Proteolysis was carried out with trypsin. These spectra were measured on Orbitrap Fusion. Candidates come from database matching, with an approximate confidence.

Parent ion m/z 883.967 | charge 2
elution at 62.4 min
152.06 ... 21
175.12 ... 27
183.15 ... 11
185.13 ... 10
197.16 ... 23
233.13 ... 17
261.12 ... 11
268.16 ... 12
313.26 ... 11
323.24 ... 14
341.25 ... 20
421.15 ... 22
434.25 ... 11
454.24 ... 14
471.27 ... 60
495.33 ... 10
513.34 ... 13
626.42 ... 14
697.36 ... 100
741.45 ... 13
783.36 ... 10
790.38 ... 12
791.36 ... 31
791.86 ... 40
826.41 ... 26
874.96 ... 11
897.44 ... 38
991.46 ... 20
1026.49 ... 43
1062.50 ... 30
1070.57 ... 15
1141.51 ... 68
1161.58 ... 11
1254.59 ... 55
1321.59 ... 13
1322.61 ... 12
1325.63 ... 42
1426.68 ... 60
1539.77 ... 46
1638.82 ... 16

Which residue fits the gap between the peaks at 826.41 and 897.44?
The match is alanine (A): gap 71.03, residue mass 71.04.

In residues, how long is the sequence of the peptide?
It contains 16 residues.

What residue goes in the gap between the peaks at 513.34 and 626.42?
The gap comes to 113.08. The residue that fits is leucine or isoleucine (L/I), residue mass 113.08.

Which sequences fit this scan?
- KVLTALDEAEPEPQAR (0.99)

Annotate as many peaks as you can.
[(697.36, "y6"), (1141.51, "y10"), (471.27, "y4"), (1426.68, "y13"), (1254.59, "y11"), (1539.77, "y14"), (1026.49, "y9"), (1325.63, "y12"), (897.44, "y8"), (175.12, "y1"), (826.41, "y7"), (341.25, "b3"), (1638.82, "y15"), (1070.57, "b10"), (323.24, "b3-H2O"), (626.42, "b6"), (454.24, "y4-NH3"), (741.45, "b7"), (513.34, "b5"), (313.26, "a3"), (874.96, "parent-H2O²⁺"), (495.33, "b5-H2O"), (185.13, "AL internal")]

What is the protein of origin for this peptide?
Uncharacterized protein (SPO1034, Q5LUL9, Ruegeria pomeroyi), residues 47 to 62.

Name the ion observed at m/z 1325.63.
mz=1325.63; ion=y12; description=the last 12 residues (ALDEAEPEPQAR), charge 1+